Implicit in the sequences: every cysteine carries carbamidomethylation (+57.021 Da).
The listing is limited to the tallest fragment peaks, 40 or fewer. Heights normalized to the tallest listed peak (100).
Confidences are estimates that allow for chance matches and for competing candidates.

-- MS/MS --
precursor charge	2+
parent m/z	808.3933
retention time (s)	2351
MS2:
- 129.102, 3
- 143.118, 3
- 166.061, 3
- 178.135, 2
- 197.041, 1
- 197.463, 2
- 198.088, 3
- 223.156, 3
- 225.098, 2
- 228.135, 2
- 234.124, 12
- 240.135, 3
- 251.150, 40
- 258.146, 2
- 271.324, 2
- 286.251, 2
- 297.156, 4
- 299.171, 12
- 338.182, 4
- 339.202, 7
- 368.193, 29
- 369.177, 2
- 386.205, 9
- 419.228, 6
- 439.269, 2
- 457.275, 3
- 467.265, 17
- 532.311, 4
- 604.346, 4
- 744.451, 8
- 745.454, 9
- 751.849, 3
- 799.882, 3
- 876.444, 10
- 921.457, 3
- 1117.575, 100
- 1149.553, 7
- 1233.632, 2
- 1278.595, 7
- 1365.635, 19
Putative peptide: LHSECLTGDALGSQK
Estimated probability: 99%
Alternatives: none
Molecular formula: C66H110N20O25S
Precursor mass error: +3.0 ppm
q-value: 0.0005
Source protein: GTP cyclohydrolase-2 (ribA, O08315)
Residues: 51-65
Taxon: Helicobacter pylori
Neutral mass: 1614.772 Da
Identified fragments: 419.23 y4; 532.31 y5; 876.44 y9; 1149.55 y11; 1278.60 y12; 1365.64 y13; 751.85 y14++; 251.15 b2; 338.18 b3; 129.10 y1-H2O; 258.15 y2-NH3; 223.16 a2; 799.88 prec-NH3++; 386.21 int. LGSQ

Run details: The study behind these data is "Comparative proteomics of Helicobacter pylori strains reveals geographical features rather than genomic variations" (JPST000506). Conditions of this sample: organism: Helicobacter pylori. Peptides were generated by digestion with trypsin.